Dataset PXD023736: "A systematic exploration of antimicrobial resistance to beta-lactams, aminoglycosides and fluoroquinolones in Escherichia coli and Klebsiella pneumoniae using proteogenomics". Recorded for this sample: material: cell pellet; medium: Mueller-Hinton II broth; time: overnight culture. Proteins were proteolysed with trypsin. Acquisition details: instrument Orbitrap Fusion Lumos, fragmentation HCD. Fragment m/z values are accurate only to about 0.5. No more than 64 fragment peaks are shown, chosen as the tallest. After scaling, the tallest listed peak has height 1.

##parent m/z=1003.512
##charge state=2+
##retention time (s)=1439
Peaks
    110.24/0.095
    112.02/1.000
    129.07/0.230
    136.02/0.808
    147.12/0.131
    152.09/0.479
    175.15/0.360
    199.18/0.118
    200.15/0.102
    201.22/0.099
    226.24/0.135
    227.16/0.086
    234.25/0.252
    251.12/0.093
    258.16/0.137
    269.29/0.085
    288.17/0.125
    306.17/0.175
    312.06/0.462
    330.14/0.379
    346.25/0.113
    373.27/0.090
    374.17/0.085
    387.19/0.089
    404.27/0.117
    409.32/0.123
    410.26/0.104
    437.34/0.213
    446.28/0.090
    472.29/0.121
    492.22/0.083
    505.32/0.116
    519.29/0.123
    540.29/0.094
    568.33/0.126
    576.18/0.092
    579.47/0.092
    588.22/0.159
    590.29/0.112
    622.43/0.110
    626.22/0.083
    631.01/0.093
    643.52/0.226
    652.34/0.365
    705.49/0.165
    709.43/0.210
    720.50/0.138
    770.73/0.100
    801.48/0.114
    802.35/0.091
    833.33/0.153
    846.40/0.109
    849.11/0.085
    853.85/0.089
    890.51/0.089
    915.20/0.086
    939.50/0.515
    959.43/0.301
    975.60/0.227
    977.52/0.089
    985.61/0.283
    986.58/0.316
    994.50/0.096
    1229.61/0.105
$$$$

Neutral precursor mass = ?
Evaluating 2 × (m/z − 1.00728) gives 2005.009 Da.

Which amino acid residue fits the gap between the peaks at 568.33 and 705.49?
The spacing of 137.16 matches histidine (H), whose residue mass is 137.06.

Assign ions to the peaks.
  110.24 immonium H
  147.12 y(1)
  234.25 y(2)
  404.27 y(4)
  409.32 a(4)
  437.34 b(4)
  519.29 y(5)
  540.29 a(5)
  568.33 b(5)
  590.29 y(6)
  652.34 b(12)²⁺
  705.49 b(6)
  833.33 b(7)
  890.51 b(8)
  959.43 b(9)-H2O
  977.52 b(9)
  994.50 precursor-H2O²⁺

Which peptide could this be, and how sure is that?
VSLHMHQGSPTQIADAVSK (0.99)

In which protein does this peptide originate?
HTH-type transcriptional regulator CysB (cysB, P0A9F5), residues 122 to 140.

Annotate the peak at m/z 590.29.
The m/z 590.29 peak is y(6), meaning the last 6 residues (ADAVSK), charge 1+.

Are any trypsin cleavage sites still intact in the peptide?
No site was missed.